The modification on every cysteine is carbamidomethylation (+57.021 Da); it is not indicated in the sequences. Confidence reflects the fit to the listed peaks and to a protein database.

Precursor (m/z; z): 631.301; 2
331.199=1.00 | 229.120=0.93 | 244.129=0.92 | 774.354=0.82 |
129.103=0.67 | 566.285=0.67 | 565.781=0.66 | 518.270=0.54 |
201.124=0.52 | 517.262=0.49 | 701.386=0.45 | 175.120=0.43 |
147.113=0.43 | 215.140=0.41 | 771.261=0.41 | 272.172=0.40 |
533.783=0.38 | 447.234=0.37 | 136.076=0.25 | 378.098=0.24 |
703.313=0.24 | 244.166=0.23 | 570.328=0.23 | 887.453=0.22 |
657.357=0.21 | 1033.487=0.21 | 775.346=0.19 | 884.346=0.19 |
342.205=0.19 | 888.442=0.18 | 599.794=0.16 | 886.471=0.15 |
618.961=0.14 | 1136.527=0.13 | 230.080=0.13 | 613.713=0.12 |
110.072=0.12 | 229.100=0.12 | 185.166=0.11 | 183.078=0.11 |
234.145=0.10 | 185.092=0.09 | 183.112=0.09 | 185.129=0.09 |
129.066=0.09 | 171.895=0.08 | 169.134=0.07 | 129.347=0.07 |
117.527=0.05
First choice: MPM[+15.9949]NAALGEPSK 0.99
Bonds covered: 8 of 11
From protein: FRAS1-related extracellular matrix protein 2 (FREM2, Q5SZK8)
Residues: 2104-2115
Precursor neutral mass: 1260.587 Da
Stretches of unproven order: N4-A5, A6-L7, G8-E9
Peak identities: 129.103: y1-H2O+ | 147.113: y1+ | 229.100: b2+ | 234.145: y2+ | 331.199: y3+ | 517.262: y5+ | 533.783: y11-CH4SO++ | 565.781: y11++ | 566.285: y11++ iso1 | 701.386: y7+ | 886.471: y9+ | 1033.487: y10+

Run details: Sample organism: Homo sapiens. The sample was digested using trypsin. Fragmentation type: HCD.